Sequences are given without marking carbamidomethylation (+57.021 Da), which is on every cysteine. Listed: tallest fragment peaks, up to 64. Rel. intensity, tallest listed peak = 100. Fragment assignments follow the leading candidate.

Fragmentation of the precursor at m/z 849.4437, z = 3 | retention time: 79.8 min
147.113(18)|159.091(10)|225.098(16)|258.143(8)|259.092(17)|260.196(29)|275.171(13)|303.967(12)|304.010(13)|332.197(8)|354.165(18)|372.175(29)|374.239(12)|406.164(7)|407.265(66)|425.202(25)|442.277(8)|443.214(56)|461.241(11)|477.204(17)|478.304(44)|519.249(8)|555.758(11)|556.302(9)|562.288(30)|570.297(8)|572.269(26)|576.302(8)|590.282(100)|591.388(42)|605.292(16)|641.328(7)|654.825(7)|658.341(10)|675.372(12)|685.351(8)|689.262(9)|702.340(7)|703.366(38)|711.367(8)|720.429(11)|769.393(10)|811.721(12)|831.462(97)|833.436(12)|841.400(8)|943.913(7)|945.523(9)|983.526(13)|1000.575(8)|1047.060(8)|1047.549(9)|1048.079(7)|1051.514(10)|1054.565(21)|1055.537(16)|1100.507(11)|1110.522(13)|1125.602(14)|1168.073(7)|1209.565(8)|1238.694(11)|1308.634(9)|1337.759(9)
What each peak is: 147.113 (y1 +K), 275.171 (y2 +Q), 570.297 (y5 +SAH), 641.328 (y6 +A), 769.393 (y7 +Q), 983.526 (y9 +TL), 1054.565 (y10 +A), 1125.602 (y11 +A), 1238.694 (y12 +I), 1337.759 (y13 +V), 1047.060 (y20^2), 225.098 (b2 +SH), 1110.522 (b10), 555.758 (b10^2), 1209.565 (b11 +V), 605.292 (b11^2), 1308.634 (b12 +V), 654.825 (b12^2), 711.367 (b13^2 +I), 258.143 (y2-17)
Proposed peptide: SHTQPVTTEEVVIAATLQASAHQK
Posterior probability: 99%
Elemental formula: C109H180N32O38
Precursor mass error: -1.7 ppm
Bonds covered: 13 of 23
Order not fixed by the main ion series: S1-H2, T3-Q4, P5-E10, T16-L17, S20-H22

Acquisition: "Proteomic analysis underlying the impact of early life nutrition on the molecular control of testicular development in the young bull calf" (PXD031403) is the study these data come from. Source species: Bos taurus. Experimental condition: material: testes parenchyma. Protease used: trypsin. Spectra were acquired by HCD fragmentation; the instrument was Q Exactive.